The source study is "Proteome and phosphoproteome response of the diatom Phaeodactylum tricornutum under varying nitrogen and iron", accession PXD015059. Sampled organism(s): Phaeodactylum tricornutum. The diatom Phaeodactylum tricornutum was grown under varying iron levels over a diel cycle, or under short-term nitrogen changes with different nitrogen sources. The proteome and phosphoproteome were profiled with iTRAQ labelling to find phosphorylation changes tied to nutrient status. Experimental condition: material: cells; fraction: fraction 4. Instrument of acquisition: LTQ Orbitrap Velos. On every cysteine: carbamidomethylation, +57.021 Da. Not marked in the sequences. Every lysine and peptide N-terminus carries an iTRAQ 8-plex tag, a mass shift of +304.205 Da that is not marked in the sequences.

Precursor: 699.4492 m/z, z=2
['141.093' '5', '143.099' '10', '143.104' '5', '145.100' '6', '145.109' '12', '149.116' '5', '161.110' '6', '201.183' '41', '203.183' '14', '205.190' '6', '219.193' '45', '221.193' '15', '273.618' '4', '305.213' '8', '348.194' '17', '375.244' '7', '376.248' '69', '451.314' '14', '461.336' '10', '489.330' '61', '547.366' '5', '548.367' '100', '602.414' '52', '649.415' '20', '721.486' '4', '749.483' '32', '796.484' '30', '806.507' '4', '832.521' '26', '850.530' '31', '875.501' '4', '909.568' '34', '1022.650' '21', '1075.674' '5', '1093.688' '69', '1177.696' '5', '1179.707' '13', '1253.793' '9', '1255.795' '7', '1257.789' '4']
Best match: AILFTPK [high]
Modifications: only the fixed ones
Formula: C53[13C]14H112N14[15N]2O15
Cleavages seen: 6 of 6
Precursor neutral mass: 1396.884 Da
Order taken from the database: none
Interpreted peaks:
['141.093' '5' = n/a, '143.099' '10' = n/a, '143.104' '5' = n/a, '145.100' '6' = n/a, '145.109' '12' = n/a, '149.116' '5' = n/a, '161.110' '6' = n/a, '201.183' '41' = n/a, '203.183' '14' = n/a, '205.190' '6' = n/a, '219.193' '45' = n/a, '221.193' '15' = n/a, '273.618' '4' = n/a, '305.213' '8' = whole tag, '348.194' '17' = n/a, '375.244' '7' = n/a, '376.248' '69' = b1, '451.314' '14' = y1, '461.336' '10' = a2, '489.330' '61' = b2, '547.366' '5' = n/a, '548.367' '100' = y2, '602.414' '52' = b3, '649.415' '20' = y3, '721.486' '4' = a4, '749.483' '32' = b4, '796.484' '30' = y4, '806.507' '4' = n/a, '832.521' '26' = b5-H2O, '850.530' '31' = b5, '875.501' '4' = n/a, '909.568' '34' = y5, '1022.650' '21' = y6, '1075.674' '5' = n/a, '1093.688' '69' = n/a, '1177.696' '5' = n/a, '1179.707' '13' = n/a, '1253.793' '9' = n/a, '1255.795' '7' = n/a, '1257.789' '4' = n/a]